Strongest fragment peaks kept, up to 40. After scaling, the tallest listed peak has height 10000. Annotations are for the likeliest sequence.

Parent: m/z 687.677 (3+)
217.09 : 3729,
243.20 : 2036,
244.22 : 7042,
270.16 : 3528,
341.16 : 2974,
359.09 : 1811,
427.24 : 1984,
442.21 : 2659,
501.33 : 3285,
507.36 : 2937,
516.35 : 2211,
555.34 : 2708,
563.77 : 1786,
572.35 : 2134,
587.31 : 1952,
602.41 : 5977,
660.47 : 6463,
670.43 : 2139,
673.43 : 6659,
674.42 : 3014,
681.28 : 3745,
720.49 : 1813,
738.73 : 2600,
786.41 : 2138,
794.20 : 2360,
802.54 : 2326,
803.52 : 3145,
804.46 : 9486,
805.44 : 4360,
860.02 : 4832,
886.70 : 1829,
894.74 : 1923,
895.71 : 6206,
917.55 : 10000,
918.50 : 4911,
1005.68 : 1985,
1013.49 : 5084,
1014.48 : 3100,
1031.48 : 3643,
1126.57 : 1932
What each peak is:
b2	217.09
y2	244.22
b3-H2O	270.16
y4-NH3	427.24
b5-NH3	442.21
y5	501.33
b6-NH3	555.34
b6	572.35
y6	602.41
y7	673.43
y7 iso1	674.42
y13(2+)	681.28
y8-H2O	786.41
y8	804.46
y8 iso1	805.44
y9	917.55
y9 iso1	918.50
b10	1031.48
b11-H2O	1126.57
Proposed sequence: TDAGNLETQTIIMATGAEPK
Match confidence: 0.99
Other possibilities: none
Mods: none
Explained intensity: 57%
Bonds covered: 10 of 19
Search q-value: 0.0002
Precursor neutral mass: 2060.009 Da
Residues whose order the peaks leave open: T1-D2, A3-L6, T8-T10, G16-E18, P19-K20

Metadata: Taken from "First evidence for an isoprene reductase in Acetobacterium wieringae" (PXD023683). Sample conditions: organism: enrichment culture (Acetobacterium wieringae and Comamonas sp.); material: cells; medium: H2/bicarbonate minimal medium; treatment: no isoprene; time: 10 days. Digestion of the proteins employed trypsin. How were the spectra acquired? On Orbitrap Fusion Lumos, using HCD. Low-resolution MS/MS; allow 0.5 m/z on fragment masses.